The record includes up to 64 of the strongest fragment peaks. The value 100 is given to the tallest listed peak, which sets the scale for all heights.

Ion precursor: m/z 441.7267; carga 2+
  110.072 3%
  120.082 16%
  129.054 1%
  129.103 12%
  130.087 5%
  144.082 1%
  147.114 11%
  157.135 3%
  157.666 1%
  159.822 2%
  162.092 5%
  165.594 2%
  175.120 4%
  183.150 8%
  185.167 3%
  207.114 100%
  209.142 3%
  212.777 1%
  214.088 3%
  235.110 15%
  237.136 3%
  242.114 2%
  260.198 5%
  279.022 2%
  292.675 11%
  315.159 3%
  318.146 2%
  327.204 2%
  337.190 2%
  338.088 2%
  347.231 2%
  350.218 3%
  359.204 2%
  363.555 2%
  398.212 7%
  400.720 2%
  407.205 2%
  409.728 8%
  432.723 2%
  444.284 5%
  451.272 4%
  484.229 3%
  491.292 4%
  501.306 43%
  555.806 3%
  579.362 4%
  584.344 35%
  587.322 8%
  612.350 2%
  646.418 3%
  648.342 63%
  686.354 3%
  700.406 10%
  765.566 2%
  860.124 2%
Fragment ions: 147.114: y1 +K, 260.198: y2 +L, 347.231: y3 +S, 444.284: y4 +P, 501.306: y5 +G, 648.342: y6 +M(ox), 398.212: y7++ +F, 235.110: b2 +SF, 129.103: y1-H2O, 130.087: y1-NH3, 584.344: y6-CH4SO, 318.146: b3-CH4SO, 207.114: a2, 409.728: parent-CH4SO++, 432.723: parent-H2O++, 242.114: int. GPS, 120.082: immonium F
Proposed peptides:
- SFM(ox)GPSLK, probability 0.99
PTMs: oxidation on M3; Chemical formula: C39H63N9O12S; From protein: Short transient receptor potential channel 5 (TRPC5, Q9UL62); Position in protein: 836-843; Protein's organism: Homo sapiens; Observed mass: 881.439 Da; Stretches of unproven order: none

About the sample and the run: The analysed material came from Homo sapiens. The sample was digested using trypsin. Ion dissociation was performed by HCD.